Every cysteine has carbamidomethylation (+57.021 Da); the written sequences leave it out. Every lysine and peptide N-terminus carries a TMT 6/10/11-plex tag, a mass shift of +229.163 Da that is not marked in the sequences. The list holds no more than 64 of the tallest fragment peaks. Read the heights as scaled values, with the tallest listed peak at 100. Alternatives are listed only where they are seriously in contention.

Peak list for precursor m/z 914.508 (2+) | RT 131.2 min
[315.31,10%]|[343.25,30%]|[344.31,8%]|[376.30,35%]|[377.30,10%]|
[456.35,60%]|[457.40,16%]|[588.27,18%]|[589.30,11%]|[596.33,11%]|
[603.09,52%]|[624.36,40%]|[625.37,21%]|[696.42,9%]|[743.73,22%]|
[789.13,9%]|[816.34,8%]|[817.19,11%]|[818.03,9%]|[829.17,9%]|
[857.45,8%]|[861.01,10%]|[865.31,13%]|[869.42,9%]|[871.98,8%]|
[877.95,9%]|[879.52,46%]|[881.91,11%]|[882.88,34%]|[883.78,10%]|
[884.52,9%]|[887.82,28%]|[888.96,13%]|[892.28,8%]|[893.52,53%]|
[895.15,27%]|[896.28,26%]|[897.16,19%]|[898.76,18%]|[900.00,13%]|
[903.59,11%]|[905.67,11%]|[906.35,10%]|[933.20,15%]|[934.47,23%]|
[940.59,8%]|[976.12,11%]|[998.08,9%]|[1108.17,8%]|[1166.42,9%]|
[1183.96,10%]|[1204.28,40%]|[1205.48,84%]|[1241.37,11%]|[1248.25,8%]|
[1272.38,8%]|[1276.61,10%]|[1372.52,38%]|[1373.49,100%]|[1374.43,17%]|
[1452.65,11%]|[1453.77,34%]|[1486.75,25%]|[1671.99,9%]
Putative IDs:
  ILPAPPDCFPDK - secure
Theoretical neutral mass: 1827.0006 Da | Intensity explained: 33% | Cleavages seen: 6 of 11 | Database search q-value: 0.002 | Source protein: Filamin-C (FLNC, Q14315) | Observed mass: 1827.001 Da | Termini: one end was not made by the enzyme
Ions assigned:
m/z 315.31: a1
m/z 343.25: b1
m/z 376.30: y1
m/z 377.30: y1 13C
m/z 456.35: b2
m/z 457.40: b2 13C
m/z 588.27: y3
m/z 596.33: a4
m/z 603.09: y8 2+
m/z 624.36: b4
m/z 625.37: b4 13C
m/z 895.15: y5
m/z 905.67: precursor-H2O 2+
m/z 1204.28: y8
m/z 1372.52: y10
m/z 1452.65: b11

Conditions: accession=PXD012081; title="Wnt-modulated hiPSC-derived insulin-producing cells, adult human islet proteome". Taxonomy: Homo sapiens. Experimental condition: run type: fraction series; material: hiPSC-derived pancreatic endocrine cells and adult pancreatic islets (mixed in TMT pool); extract: basic pH reversed-phase peptide fraction. Protein cleavage by trypsin. Measured on Orbitrap Fusion (CID). Fragments were measured at unit resolution, so match them within 0.5 m/z.